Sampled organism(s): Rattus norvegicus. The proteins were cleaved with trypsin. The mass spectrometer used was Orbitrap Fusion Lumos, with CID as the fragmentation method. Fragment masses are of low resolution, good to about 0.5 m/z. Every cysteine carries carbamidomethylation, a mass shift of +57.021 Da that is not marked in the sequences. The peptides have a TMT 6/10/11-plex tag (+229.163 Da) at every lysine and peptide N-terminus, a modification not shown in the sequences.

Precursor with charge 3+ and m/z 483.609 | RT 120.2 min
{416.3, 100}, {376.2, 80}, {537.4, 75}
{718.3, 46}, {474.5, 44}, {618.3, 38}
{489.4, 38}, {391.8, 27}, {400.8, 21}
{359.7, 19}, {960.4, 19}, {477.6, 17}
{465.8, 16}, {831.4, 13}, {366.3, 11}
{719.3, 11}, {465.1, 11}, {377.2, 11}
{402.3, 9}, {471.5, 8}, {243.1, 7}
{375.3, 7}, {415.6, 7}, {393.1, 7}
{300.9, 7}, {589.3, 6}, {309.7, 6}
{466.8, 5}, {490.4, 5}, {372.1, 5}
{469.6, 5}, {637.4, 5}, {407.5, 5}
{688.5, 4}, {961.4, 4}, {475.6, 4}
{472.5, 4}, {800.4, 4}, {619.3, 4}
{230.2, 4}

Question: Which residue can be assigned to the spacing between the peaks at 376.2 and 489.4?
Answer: The match is leucine or isoleucine (L/I): gap 113.2, residue mass 113.1.

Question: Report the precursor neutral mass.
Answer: It comes to 1447.805 Da, via (m/z − 1.00728) × 3.

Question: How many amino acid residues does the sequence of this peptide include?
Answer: Residue count: 8.

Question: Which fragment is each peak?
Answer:
| m/z | ion |
|---|---|
| 376.2 | y1 |
| 489.4 | y2 |
| 359.7 | b4++ |
| 960.4 | b6 |
| 537.4 | b7++ |
| 416.3 | y5++ or b5++ |
| 618.3 | b3 or y3 |
| 831.4 | b5 or y5 |
| 477.6 | p-H2O+++ |
| 377.2 | y1 iso1 |
| 490.4 | y2 iso1 |
| 961.4 | b6 iso1 |

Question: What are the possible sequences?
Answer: {"MEQVNELK": "very likely, 95%"}

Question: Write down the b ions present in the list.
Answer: b4, b6 and b7.

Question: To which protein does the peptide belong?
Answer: Stress-induced-phosphoprotein 1 (Stip1, O35814), residues 1 to 8.